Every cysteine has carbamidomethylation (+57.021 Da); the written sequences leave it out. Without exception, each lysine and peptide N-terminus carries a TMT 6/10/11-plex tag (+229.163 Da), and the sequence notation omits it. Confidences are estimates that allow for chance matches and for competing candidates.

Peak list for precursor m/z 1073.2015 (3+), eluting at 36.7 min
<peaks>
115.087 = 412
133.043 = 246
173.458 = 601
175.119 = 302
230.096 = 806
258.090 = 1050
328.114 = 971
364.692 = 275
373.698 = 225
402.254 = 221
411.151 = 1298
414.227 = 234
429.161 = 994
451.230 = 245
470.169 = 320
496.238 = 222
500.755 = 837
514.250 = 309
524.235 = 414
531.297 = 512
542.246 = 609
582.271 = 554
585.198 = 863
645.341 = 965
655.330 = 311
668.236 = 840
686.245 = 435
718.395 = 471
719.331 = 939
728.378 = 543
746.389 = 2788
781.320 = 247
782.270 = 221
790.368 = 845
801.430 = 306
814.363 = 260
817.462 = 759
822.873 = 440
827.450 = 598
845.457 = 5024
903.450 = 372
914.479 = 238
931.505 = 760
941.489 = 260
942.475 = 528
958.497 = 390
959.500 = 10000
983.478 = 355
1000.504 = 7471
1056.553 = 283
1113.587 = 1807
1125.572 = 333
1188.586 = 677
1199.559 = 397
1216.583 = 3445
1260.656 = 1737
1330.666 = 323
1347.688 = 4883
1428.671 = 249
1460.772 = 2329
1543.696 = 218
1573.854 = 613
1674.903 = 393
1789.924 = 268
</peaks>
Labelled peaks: 133.043 (imm C(cam)) | 175.119 (y1) | 230.096 (internal PC-CO) | 258.090 (internal PC) | 328.114 (internal PDD) | 402.254 (b2) | 429.161 (internal PDDT) | 451.230 (y3) | 470.169 (internal PCPD) | 500.755 (y8²⁺) | 531.297 (b3) | 542.246 (internal PDDTL) | 582.271 (y4) | 585.198 (internal PCPDD) | 645.341 (b4) | 655.330 (internal PDDTLI) | 686.245 (internal PCPDDT) | 718.395 (a5) | 719.331 (y5) | 728.378 (b5-H2O) | 746.389 (b5) | 790.368 (y6) | 817.462 (a6) | 827.450 (b6-H2O) | 845.457 (b6) | 903.450 (y7) | 931.505 (a7) | 941.489 (b7-H2O) | 942.475 (b7-NH3) | 959.500 (b7) | 983.478 (y8-NH3) | 1000.504 (y8) | 1056.553 (b8) | 1113.587 (y9) | 1188.586 (a9) | 1199.559 (b9-NH3) | 1216.583 (b9) | 1260.656 (y10) | 1330.666 (y11-NH3) | 1347.688 (y11) | 1428.671 (b11) | 1460.772 (y12) | 1543.696 (b12) | 1573.854 (y13) | 1674.903 (y14) | 1789.924 (y15)
Rank 1: ATENTVNPCPDDTLISFLPLAHMFER
Estimated confidence: confident, 99%
Calculated mass: 3216.5787 Da | Precursor mass error: +1.2 ppm | Matched intensity: 89% | Cleavages seen: 22 of 25 | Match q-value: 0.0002 | From protein: Long-chain-fatty-acid--CoA ligase 1 (ACSL1, P33121) | Residues: 303-328 | Order not shown by the fragments: A1-T2, P10-D11, F24-E25

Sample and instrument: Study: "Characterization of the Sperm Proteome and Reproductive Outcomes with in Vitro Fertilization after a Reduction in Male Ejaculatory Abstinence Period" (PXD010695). The material is from Homo sapiens. The peptides come from proteins digested with trypsin. For these measurements the instrument was Orbitrap Fusion and fragmentation was done by HCD.